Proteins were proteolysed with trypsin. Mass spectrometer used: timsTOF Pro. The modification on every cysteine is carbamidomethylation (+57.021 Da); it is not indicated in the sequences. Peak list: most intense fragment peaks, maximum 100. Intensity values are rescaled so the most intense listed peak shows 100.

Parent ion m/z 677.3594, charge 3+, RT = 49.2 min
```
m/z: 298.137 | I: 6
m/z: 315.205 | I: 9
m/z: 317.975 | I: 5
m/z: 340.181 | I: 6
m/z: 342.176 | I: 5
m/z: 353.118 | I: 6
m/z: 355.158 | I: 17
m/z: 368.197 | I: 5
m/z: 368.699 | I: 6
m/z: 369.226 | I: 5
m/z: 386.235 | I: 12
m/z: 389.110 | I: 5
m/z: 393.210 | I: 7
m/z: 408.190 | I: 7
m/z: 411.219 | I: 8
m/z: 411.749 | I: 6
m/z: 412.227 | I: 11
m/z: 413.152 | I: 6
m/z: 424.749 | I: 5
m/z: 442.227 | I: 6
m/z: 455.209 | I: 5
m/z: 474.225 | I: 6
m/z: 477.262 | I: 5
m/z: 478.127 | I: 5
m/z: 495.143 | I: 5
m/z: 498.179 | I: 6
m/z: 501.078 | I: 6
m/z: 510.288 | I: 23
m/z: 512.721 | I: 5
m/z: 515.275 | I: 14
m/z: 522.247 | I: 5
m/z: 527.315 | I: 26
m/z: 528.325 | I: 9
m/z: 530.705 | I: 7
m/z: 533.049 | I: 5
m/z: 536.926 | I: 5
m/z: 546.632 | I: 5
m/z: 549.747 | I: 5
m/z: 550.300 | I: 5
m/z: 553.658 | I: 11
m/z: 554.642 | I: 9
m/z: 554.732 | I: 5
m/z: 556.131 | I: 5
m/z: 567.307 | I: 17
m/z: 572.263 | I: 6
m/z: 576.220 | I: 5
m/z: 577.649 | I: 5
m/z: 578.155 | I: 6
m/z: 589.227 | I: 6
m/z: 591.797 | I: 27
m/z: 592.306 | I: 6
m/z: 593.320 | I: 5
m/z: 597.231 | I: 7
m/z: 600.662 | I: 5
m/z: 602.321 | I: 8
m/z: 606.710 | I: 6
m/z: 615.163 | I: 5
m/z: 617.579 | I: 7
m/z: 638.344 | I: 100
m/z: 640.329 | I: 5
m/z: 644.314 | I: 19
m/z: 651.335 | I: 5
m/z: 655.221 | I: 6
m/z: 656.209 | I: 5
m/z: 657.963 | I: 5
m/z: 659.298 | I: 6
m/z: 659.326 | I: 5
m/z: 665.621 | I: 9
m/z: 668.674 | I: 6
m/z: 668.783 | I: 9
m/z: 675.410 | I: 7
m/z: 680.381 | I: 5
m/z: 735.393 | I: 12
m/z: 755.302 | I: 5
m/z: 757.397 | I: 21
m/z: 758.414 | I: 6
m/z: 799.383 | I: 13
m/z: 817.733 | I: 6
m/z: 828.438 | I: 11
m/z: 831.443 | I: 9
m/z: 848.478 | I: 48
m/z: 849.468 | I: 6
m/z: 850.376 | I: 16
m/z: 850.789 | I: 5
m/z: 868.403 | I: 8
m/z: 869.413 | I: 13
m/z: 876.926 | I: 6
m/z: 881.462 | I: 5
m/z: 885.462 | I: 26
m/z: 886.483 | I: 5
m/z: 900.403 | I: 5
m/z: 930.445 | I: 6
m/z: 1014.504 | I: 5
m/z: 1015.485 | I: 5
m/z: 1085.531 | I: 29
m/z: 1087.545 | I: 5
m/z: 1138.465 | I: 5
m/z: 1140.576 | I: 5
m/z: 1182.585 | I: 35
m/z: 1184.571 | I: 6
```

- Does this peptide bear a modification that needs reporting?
  No, none.

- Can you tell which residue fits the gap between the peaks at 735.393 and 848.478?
  Gap 113.085: leucine or isoleucine (L/I), residue mass 113.084.

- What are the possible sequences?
  APIEVQPLPAEGALEEAPAK
P(correct): 0.99
Close rivals: none

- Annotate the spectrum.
  298.137: internal-PAE; 340.181: internal-PIE; 355.158: internal-PAEG; 386.235: y4; 393.210: b4-H2O; 411.219: b4; 510.288: b5; 515.275: y5; 567.307: internal-PIEVQ; 591.797: y12++; 638.344: b6; 644.314: y6; 735.393: b7; 757.397: y7; 828.438: y8; 831.443: b8-NH3; 848.478: b8; 885.462: y9; 1014.504: y10; 1085.531: y11; 1182.585: y12

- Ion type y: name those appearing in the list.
  y4, y5, y6, y7, y8, y9, y10, y11 and y12.